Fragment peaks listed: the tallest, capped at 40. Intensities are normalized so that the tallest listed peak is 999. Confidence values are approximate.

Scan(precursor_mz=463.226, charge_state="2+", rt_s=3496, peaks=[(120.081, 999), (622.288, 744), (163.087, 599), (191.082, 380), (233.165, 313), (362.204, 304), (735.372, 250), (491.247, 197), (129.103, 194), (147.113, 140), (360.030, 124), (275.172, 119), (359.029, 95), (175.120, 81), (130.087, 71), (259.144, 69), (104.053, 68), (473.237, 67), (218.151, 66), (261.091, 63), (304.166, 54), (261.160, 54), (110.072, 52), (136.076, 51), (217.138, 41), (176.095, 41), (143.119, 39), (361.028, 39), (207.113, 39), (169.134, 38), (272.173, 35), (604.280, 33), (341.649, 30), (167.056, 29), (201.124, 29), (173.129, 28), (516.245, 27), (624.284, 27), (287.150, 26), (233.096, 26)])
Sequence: (carb)-FIMESGAK (0.99)
Modifications: carbamylation on the N-terminus; Intensity explained: 78%; Taxon: Homo sapiens; Observed mass: 924.437 Da
Peak identities: 120.081 = imm. F, 622.288 = y6, 163.087 = a1, 191.082 = b1, 362.204 = y4, 735.372 = y7, 491.247 = y5, 129.103 = y1-H2O, 147.113 = y1, 275.172 = y3, 130.087 = y1-NH3, 104.053 = imm. M, 473.237 = y5-H2O, 218.151 = y2, 261.091 = internal ME, 304.166 = b2, 604.280 = y6-H2O, 201.124 = y2-NH3, 233.096 = internal ME-CO

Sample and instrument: organism=Homo sapiens. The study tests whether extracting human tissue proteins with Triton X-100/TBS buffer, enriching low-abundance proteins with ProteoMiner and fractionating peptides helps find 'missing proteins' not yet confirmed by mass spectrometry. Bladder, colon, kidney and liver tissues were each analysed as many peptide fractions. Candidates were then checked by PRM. Sample conditions: material: liver tissue; method: LC-MS/MS, Q Exactive HF. Digestion enzyme: trypsin. Precursors were fragmented using HCD.